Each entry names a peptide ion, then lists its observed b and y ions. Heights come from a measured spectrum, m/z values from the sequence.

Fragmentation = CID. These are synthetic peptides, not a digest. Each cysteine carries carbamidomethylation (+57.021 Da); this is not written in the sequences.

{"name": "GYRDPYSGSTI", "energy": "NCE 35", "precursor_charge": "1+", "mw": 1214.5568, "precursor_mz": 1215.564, "peaks": [[377.193, 90, "b(3)"], [377.203, 90, "y(4)"], [464.235, 16, "y(5)"], [492.220, 1000, "b(4)"], [589.273, 23, "b(5)"], [627.298, 5, "y(6)"], [724.351, 189, "y(7)"], [752.336, 45, "b(6)"], [839.368, 93, "b(7)"], [839.378, 93, "y(8)"], [896.390, 56, "b(8)"], [983.422, 53, "b(9)"], [995.479, 72, "y(9)"], [1084.469, 202, "b(10)"], [1158.543, 23, "y(10)"]]}

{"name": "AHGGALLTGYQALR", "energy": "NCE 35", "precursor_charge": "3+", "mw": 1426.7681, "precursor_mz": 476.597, "peaks": [[175.119, 146, "y(1)"], [209.103, 123, "b(2)"], [244.153, 45, "y(4)²⁺"], [254.137, 3, "b(6)²⁺"], [266.125, 12, "b(3)"], [288.203, 327, "y(2)"], [310.679, 193, "b(7)²⁺"], [323.146, 5, "b(4)"], [325.685, 218, "y(5)²⁺"], [354.195, 214, "y(6)²⁺"], [359.240, 408, "y(3)"], [361.203, 511, "b(8)²⁺"], [389.714, 290, "b(9)²⁺"], [394.183, 21, "b(5)"], [404.719, 1000, "y(7)²⁺"], [461.261, 97, "y(8)²⁺"], [487.299, 571, "y(4)"], [507.267, 236, "b(6)"], [535.275, 484, "b(11)²⁺"], [553.322, 6, "y(10)²⁺"], [570.793, 401, "b(12)²⁺"], [610.343, 23, "y(12)²⁺"], [620.352, 569, "b(7)"], [627.336, 481, "b(13)²⁺"], [650.362, 553, "y(5)"], [707.383, 591, "y(6)"], [721.399, 234, "b(8)"], [778.421, 135, "b(9)"], [808.431, 214, "y(7)"], [921.515, 4, "y(8)"], [941.484, 17, "b(10)"]]}

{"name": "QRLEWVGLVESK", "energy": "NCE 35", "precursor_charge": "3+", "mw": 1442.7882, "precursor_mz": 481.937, "peaks": [[143.087, 9, "b(2)²⁺"], [147.113, 3, "y(1)"], [182.097, 1, "y(3)²⁺"], [231.632, 6, "y(4)²⁺"], [234.145, 42, "y(2)"], [264.150, 9, "b(4)²⁺"], [285.167, 4, "b(2)"], [288.174, 37, "y(5)²⁺"], [316.684, 60, "y(6)²⁺"], [357.190, 125, "b(5)²⁺"], [363.187, 45, "y(3)"], [366.219, 89, "y(7)²⁺"], [398.251, 78, "b(3)"], [406.724, 677, "b(6)²⁺"], [435.235, 149, "b(7)²⁺"], [459.258, 54, "y(8)²⁺"], [462.256, 218, "y(4)"], [491.777, 111, "b(8)²⁺"], [527.294, 63, "b(4)"], [541.311, 76, "b(9)²⁺"], [575.340, 85, "y(5)"], [580.322, 5, "y(10)²⁺"], [605.833, 64, "b(10)²⁺"], [632.361, 1000, "y(6)"], [649.349, 27, "b(11)²⁺"], [658.372, 5, "y(11)²⁺"], [713.373, 216, "b(5)"], [731.430, 50, "y(7)"], [812.441, 69, "b(6)"], [869.463, 22, "b(7)"], [917.509, 7, "y(8)"], [982.547, 6, "b(8)"], [1159.636, 1, "y(10)"]]}

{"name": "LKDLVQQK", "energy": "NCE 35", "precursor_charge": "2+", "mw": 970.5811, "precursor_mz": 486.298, "peaks": [[147.113, 14, "y(1)"], [235.652, 1, "b(4)²⁺"], [242.186, 151, "b(2)"], [275.171, 38, "y(2)"], [285.186, 1, "b(5)²⁺"], [308.195, 2, "y(5)²⁺"], [349.216, 15, "b(6)²⁺"], [357.213, 98, "b(3)"], [403.230, 80, "y(3)"], [413.245, 13, "b(7)²⁺"], [429.756, 310, "y(7)²⁺"], [470.297, 70, "b(4)"], [502.298, 145, "y(4)"], [569.366, 95, "b(5)"], [615.382, 153, "y(5)"], [697.424, 37, "b(6)"], [730.409, 1000, "y(6)"], [825.483, 55, "b(7)"], [858.504, 19, "y(7)"]]}

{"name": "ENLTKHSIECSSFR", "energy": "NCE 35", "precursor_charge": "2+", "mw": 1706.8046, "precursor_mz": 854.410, "peaks": [[244.093, 5, "b(2)"], [322.187, 14, "y(2)"], [357.177, 29, "b(3)"], [409.219, 19, "y(3)"], [449.708, 3, "y(7)²⁺"], [458.225, 53, "b(4)"], [462.251, 11, "b(8)²⁺"], [493.224, 2, "y(8)²⁺"], [496.251, 38, "y(4)"], [561.753, 101, "y(9)²⁺"], [586.320, 24, "b(5)"], [606.788, 3, "b(10)²⁺"], [625.801, 84, "y(10)²⁺"], [650.304, 3, "b(11)²⁺"], [656.282, 163, "y(5)"], [676.325, 109, "y(11)²⁺"], [693.820, 1, "b(12)²⁺"], [723.378, 31, "b(6)"], [732.867, 100, "y(12)²⁺"], [767.354, 23, "b(13)²⁺"], [785.325, 187, "y(6)"], [789.888, 259, "y(13)²⁺"], [810.410, 61, "b(7)"], [898.409, 128, "y(7)"], [923.495, 43, "b(8)"], [985.441, 542, "y(8)"], [1052.537, 62, "b(9)"], [1122.500, 1000, "y(9)"], [1212.568, 9, "b(10)"], [1250.595, 100, "y(10)"], [1299.600, 7, "b(11)"], [1351.642, 51, "y(11)"], [1386.632, 5, "b(12)"], [1464.726, 6, "y(12)"], [1533.700, 16, "b(13)"]]}

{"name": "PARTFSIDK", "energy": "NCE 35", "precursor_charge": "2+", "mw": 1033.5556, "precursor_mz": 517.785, "peaks": [[147.113, 29, "y(1)"], [169.097, 16, "b(2)"], [231.632, 4, "y(4)²⁺"], [262.140, 299, "y(2)"], [287.161, 8, "b(5)²⁺"], [305.166, 6, "y(5)²⁺"], [325.198, 73, "b(3)"], [330.677, 11, "b(6)²⁺"], [355.690, 4, "y(6)²⁺"], [375.224, 65, "y(3)"], [387.219, 24, "b(7)²⁺"], [426.246, 20, "b(4)"], [433.740, 10, "y(7)²⁺"], [444.732, 238, "b(8)²⁺"], [462.256, 64, "y(4)"], [469.259, 38, "y(8)²⁺"], [573.314, 100, "b(5)"], [609.324, 30, "y(5)"], [660.346, 160, "b(6)"], [710.372, 70, "y(6)"], [773.430, 608, "b(7)"], [866.473, 12, "y(7)"], [888.457, 1000, "b(8)"], [937.510, 16, "y(8)"]]}

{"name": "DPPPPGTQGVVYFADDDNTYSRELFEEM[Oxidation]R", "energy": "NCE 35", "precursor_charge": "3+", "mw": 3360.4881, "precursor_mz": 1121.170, "peaks": [[322.154, 28, "y(2)"], [407.193, 104, "b(4)"], [451.197, 75, "y(3)"], [561.267, 46, "b(6)"], [563.271, 34, "y(8)²⁺"], [580.240, 24, "y(4)"], [662.314, 51, "b(7)"], [790.373, 96, "b(8)"], [795.865, 806, "y(12)²⁺"], [840.392, 82, "y(6)"], [853.378, 479, "y(13)²⁺"], [910.891, 755, "y(14)²⁺"], [946.463, 143, "b(10)"], [968.405, 142, "y(15)²⁺"], [969.435, 101, "y(7)"], [1045.531, 437, "b(11)"], [1077.458, 1000, "y(17)²⁺"], [1197.038, 8, "b(22)²⁺"], [1208.595, 361, "b(12)"], [1212.568, 18, "y(9)"], [1258.058, 76, "y(20)²⁺"], [1261.559, 108, "b(23)²⁺"], [1350.598, 302, "y(22)²⁺"], [1355.663, 48, "b(13)"], [1391.635, 109, "b(25)²⁺"], [1401.122, 272, "y(23)²⁺"], [1429.632, 374, "y(24)²⁺"], [1456.156, 109, "b(26)²⁺"], [1476.679, 48, "y(11)"], [1520.678, 77, "b(27)²⁺"], [1541.727, 103, "b(15)"], [1590.722, 90, "y(12)"], [1594.195, 33, "b(28)²⁺"], [1623.738, 31, "y(28)²⁺"], [1656.754, 115, "b(16)"], [1705.749, 39, "y(13)"], [1771.781, 79, "b(17)"], [1820.776, 46, "y(14)"], [1935.802, 13, "y(15)"], [1986.872, 8, "b(19)"]]}

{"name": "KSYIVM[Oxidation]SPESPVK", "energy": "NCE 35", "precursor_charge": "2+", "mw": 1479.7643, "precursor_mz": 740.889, "peaks": [[216.134, 10, "b(2)"], [246.181, 55, "y(2)"], [343.234, 397, "y(3)"], [369.696, 30, "b(6)²⁺"], [372.200, 46, "y(7)²⁺"], [379.198, 105, "b(3)"], [413.212, 51, "b(7)²⁺"], [430.266, 768, "y(4)"], [461.739, 36, "b(8)²⁺"], [492.282, 345, "b(4)"], [495.252, 126, "y(9)²⁺"], [526.260, 81, "b(9)²⁺"], [559.309, 123, "y(5)"], [569.776, 158, "b(10)²⁺"], [591.350, 291, "b(5)"], [618.302, 142, "b(11)²⁺"], [633.326, 154, "y(11)²⁺"], [656.361, 733, "y(6)"], [667.837, 116, "b(12)²⁺"], [743.393, 18, "y(7)"], [825.417, 127, "b(7)"], [890.429, 600, "y(8)"], [922.470, 57, "b(8)"], [989.497, 1000, "y(9)"], [1051.513, 768, "b(9)"], [1102.581, 276, "y(10)"], [1138.545, 452, "b(10)"], [1235.598, 15, "b(11)"], [1265.645, 193, "y(11)"], [1334.666, 458, "b(12)"], [1352.677, 483, "y(12)"]]}

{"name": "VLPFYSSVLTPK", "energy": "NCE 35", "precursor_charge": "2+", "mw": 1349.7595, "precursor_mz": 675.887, "peaks": [[213.160, 10, "b(2)"], [244.166, 14, "y(2)"], [310.213, 1, "b(3)"], [345.213, 83, "y(3)"], [457.281, 4, "b(4)"], [458.297, 7, "y(4)"], [521.284, 1, "y(9)²⁺"], [557.366, 5, "y(5)"], [569.811, 1000, "y(10)²⁺"], [620.344, 14, "b(5)"], [626.353, 8, "y(11)²⁺"], [644.398, 8, "y(6)"], [707.376, 7, "b(6)"], [731.430, 18, "y(7)"], [794.408, 10, "b(7)"], [893.477, 11, "b(8)"], [894.493, 22, "y(8)"], [1006.561, 113, "b(9)"], [1041.562, 8, "y(9)"], [1107.609, 36, "b(10)"], [1138.614, 122, "y(10)"], [1204.661, 1, "b(11)"], [1251.698, 1, "y(11)"]]}

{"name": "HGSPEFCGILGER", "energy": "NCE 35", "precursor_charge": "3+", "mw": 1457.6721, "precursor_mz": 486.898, "peaks": [[152.584, 1, "y(2)²⁺"], [175.119, 23, "y(1)"], [181.095, 1, "y(3)²⁺"], [190.090, 1, "b(4)²⁺"], [195.088, 3, "b(2)"], [237.637, 19, "y(4)²⁺"], [254.611, 9, "b(5)²⁺"], [282.120, 9, "b(3)"], [294.179, 59, "y(5)²⁺"], [304.162, 70, "y(2)"], [322.690, 53, "y(6)²⁺"], [328.145, 94, "b(6)²⁺"], [361.183, 980, "y(3)"], [379.172, 2, "b(4)"], [402.705, 119, "y(7)²⁺"], [408.161, 228, "b(7)²⁺"], [436.671, 146, "b(8)²⁺"], [474.267, 520, "y(4)"], [476.239, 88, "y(8)²⁺"], [493.213, 214, "b(9)²⁺"], [508.215, 122, "b(5)"], [540.761, 47, "y(9)²⁺"], [549.755, 1000, "b(10)²⁺"], [578.266, 163, "b(11)²⁺"], [587.351, 76, "y(5)"], [589.287, 6, "y(10)²⁺"], [642.788, 74, "b(12)²⁺"], [644.373, 317, "y(6)"], [655.283, 98, "b(6)"], [661.314, 2, "y(12)²⁺"], [804.403, 43, "y(7)"], [815.314, 63, "b(7)"], [872.336, 182, "b(8)"], [951.472, 5, "y(8)"], [985.420, 142, "b(9)"], [1098.504, 1, "b(10)"]]}

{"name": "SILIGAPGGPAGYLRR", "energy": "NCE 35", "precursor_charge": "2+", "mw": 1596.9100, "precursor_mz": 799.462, "peaks": [[314.207, 237, "b(3)"], [331.220, 16, "y(2)"], [427.292, 76, "b(4)"], [444.304, 42, "y(3)"], [445.254, 43, "y(8)²⁺"], [473.764, 50, "y(9)²⁺"], [484.313, 64, "b(5)"], [522.291, 790, "y(10)²⁺"], [555.350, 107, "b(6)"], [557.809, 223, "y(11)²⁺"], [586.320, 355, "y(12)²⁺"], [607.367, 36, "y(4)"], [642.862, 498, "y(13)²⁺"], [652.403, 30, "b(7)"], [664.389, 51, "y(5)"], [699.404, 458, "y(14)²⁺"], [709.424, 32, "b(8)"], [712.406, 21, "b(15)²⁺"], [735.426, 103, "y(6)"], [755.946, 191, "y(15)²⁺"], [832.479, 62, "y(7)"], [863.499, 19, "b(10)"], [889.500, 86, "y(8)"], [934.536, 194, "b(11)"], [946.522, 95, "y(9)"], [991.557, 30, "b(12)"], [1043.574, 604, "y(10)"], [1114.612, 109, "y(11)"], [1154.620, 1000, "b(13)"], [1171.633, 275, "y(12)"], [1267.704, 224, "b(14)"], [1284.717, 91, "y(13)"], [1397.801, 32, "y(14)"], [1423.806, 520, "b(15)"]]}

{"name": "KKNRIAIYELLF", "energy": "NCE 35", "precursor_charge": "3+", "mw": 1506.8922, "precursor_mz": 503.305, "peaks": [[166.086, 63, "y(1)"], [186.124, 1, "b(3)²⁺"], [257.197, 1, "b(2)"], [279.170, 17, "y(2)"], [356.235, 1, "b(6)²⁺"], [371.240, 1, "b(3)"], [392.254, 1, "y(3)"], [412.777, 2, "b(7)²⁺"], [494.309, 8, "b(8)²⁺"], [521.297, 1, "y(4)"], [527.341, 1, "b(4)"], [558.830, 18, "b(9)²⁺"], [569.337, 1, "y(9)²⁺"], [615.372, 129, "b(10)²⁺"], [626.358, 1, "y(10)²⁺"], [671.914, 1000, "b(11)²⁺"], [684.360, 1, "y(5)"], [711.462, 1, "b(6)"], [797.444, 1, "y(6)"], [824.547, 1, "b(7)"], [981.566, 1, "y(8)"], [1116.652, 1, "b(9)"], [1229.736, 1, "b(10)"]]}